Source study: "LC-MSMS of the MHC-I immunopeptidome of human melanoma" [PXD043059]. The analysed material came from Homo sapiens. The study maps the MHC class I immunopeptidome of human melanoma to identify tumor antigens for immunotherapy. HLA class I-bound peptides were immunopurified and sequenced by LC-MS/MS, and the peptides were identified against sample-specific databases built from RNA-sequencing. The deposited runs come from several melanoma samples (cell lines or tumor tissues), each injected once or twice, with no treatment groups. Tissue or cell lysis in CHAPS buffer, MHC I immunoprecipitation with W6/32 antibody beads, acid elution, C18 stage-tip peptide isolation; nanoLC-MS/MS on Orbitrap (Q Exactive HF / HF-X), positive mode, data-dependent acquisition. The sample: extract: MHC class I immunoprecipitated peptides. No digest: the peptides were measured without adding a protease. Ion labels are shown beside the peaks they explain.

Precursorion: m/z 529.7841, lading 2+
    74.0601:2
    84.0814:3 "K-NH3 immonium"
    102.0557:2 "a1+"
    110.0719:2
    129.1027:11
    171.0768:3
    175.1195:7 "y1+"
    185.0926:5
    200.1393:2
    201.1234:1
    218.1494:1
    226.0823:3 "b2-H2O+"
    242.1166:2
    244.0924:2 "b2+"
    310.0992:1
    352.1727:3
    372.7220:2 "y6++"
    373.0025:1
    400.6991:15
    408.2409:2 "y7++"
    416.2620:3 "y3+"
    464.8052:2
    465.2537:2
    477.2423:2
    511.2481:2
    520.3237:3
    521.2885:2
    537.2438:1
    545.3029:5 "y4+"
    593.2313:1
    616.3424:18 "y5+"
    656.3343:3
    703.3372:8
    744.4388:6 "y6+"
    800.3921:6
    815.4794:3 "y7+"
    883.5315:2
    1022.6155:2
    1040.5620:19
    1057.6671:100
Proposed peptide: ENAKAEIQR (prob. 0.99)
Elemental formula: C43H75N15O16 | Monoisotopic mass: 1057.5516 Da | Mass error: +1.9 ppm | Bond coverage: 6 of 8 | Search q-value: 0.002 | Precursor neutral mass: 1057.554 Da